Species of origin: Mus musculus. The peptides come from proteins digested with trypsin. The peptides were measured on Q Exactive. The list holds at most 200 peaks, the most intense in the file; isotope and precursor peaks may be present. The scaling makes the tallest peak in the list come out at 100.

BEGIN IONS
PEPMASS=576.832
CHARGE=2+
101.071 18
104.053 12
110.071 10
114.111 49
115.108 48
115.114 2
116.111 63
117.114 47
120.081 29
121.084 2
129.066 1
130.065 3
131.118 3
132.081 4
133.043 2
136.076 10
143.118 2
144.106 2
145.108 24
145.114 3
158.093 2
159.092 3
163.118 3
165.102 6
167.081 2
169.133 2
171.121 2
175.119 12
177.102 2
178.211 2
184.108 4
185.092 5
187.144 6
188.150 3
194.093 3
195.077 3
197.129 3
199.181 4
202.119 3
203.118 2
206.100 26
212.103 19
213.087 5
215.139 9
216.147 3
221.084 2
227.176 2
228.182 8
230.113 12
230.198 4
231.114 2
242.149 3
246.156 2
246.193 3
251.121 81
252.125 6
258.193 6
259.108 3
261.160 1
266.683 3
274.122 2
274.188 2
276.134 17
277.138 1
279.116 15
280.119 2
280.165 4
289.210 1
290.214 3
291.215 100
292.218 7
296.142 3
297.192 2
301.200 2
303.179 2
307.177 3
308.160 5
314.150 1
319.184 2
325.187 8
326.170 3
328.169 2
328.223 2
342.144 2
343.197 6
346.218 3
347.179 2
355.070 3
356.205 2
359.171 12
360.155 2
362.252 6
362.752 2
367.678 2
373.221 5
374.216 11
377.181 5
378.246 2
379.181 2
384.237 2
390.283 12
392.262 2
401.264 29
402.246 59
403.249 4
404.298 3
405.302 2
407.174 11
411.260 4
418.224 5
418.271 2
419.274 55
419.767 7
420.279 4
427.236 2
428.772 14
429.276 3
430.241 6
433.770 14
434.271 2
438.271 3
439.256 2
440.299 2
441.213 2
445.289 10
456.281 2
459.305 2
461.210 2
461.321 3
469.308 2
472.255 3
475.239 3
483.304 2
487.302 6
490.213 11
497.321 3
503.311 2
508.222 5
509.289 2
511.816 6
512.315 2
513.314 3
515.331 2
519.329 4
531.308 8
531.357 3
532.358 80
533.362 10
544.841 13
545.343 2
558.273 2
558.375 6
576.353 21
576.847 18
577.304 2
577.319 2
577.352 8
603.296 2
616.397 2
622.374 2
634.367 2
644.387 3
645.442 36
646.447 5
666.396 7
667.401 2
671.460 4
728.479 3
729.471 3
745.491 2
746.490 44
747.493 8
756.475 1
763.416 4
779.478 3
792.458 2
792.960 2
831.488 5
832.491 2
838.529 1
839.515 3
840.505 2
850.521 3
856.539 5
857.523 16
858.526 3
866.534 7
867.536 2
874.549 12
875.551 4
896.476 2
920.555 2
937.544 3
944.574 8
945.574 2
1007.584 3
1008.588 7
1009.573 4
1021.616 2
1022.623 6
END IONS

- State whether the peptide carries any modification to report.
  Yep: an iTRAQ 4-plex tag on K8.

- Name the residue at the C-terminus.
  Lysine, written K.

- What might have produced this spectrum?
  #1 MFQTLIQK(+144.10) | confident, 99%

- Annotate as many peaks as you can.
  101.071 imm Q, 104.053 imm M, 114.111 reporter, 115.108 reporter, 115.114 reporter, 116.111 reporter, 117.114 reporter, 120.081 imm F, 121.084 imm F isotope, 145.108 intact tag, 187.144 internal TL-CO, 197.129 internal TL-H2O, 199.181 internal LI-CO, 202.119 internal QT-CO, 212.103 internal QT-H2O, 215.139 internal TL, 227.176 internal LI, 230.113 internal QT, 231.114 internal QT isotope, 242.149 internal IQ, 251.121 a2, 252.125 a2 isotope, 274.188 y1-NH3, 276.134 internal FQ, 277.138 internal FQ isotope, 279.116 b2, 280.119 b2 isotope, 291.215 y1, 292.218 y1 isotope, 325.187 internal QTL-H2O, 328.223 internal TLI, 343.197 internal QTL, 359.171 internal FQT-H2O, 377.181 internal FQT, 379.181 a3, 401.264 y2-H2O, 402.246 y2-NH3, 403.249 y2-NH3 isotope, 407.174 b3, 419.274 y2, 420.279 y2 isotope, 428.772 y6-H2O^2+, 429.276 y6-H2O^2+ isotope, 456.281 internal QTLI, 490.213 b4-H2O, 508.222 b4, 515.331 y3-NH3, 532.358 y3, 533.362 y3 isotope, 603.296 b5-H2O, 645.442 y4, 646.447 y4 isotope, 728.479 y5-H2O, 746.490 y5, 747.493 y5 isotope, 856.539 y6-H2O, 857.523 y6-NH3, 858.526 y6-NH3 isotope, 874.549 y6, 875.551 y6 isotope, 1021.616 y7

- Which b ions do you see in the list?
  b2, b3 and b4.

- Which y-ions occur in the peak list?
  y1, y2, y3, y4, y5, y6 and y7.